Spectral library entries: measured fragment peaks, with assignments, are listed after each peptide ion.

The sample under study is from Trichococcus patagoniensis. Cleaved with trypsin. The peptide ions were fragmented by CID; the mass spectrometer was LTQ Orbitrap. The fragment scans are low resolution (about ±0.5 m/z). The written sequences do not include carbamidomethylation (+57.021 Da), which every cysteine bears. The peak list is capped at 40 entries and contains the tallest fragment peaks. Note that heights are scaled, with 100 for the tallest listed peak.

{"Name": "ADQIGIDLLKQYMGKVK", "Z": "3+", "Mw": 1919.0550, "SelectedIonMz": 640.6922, "peaks": [[235.1,9],[314.9,10],[363.0,11],[364.7,8],[370.7,8],[381.8,12],[431.5,16,"y4"],[562.5,9,"y5"],[572.8,16],[578.8,8,"y15+++"],[604.8,14,"y10++"],[606.9,16],[612.9,14],[620.9,17],[622.1,36],[623.3,44],[624.1,10],[625.4,8],[627.2,12],[631.4,18],[652.8,12],[661.9,9,"y11++"],[662.5,9],[668.8,8],[680.4,8,"b12++"],[699.3,9],[745.7,8,"b13++"],[746.8,100,"y13++"],[747.6,46],[748.7,13],[757.2,10],[803.6,69,"y14++"],[804.6,22],[838.3,14,"b15++"],[845.1,10],[852.4,8],[859.2,26],[867.4,18,"y15++"],[887.4,8,"b16++"],[898.1,9]]}
Conf.: very strong

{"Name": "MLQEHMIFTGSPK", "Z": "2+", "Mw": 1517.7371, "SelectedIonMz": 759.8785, "peaks": [[330.8,7],[354.9,7,"b3-H2O"],[371.1,5,"y4-NH3"],[388.9,6],[397.9,7],[489.1,18,"y5"],[509.6,5,"y9++"],[619.9,16],[629.0,58,"y11-H2O++ or b11-H2O++"],[636.3,21,"y6"],[637.7,10,"y11++"],[639.1,29,"b5"],[677.9,6],[694.2,19,"y12++"],[710.3,5],[731.4,8,"y7-H2O"],[741.9,16],[742.8,10],[748.9,9],[749.7,28],[750.7,100,"prec-H2O++"],[751.4,12],[770.2,19,"b6"],[836.1,8],[855.1,7],[880.3,34,"y8"],[883.1,40,"b7"],[931.4,5],[999.3,9,"y9-H2O"],[1017.4,33,"y9"],[1018.3,11,"y9 13C"],[1030.1,25,"b8"],[1131.4,14,"b9"],[1146.1,17],[1146.7,18,"y10"],[1257.6,6],[1258.5,6,"b11-NH3"],[1274.1,8],[1275.0,17],[1390.4,6]]}
Conf.: very strong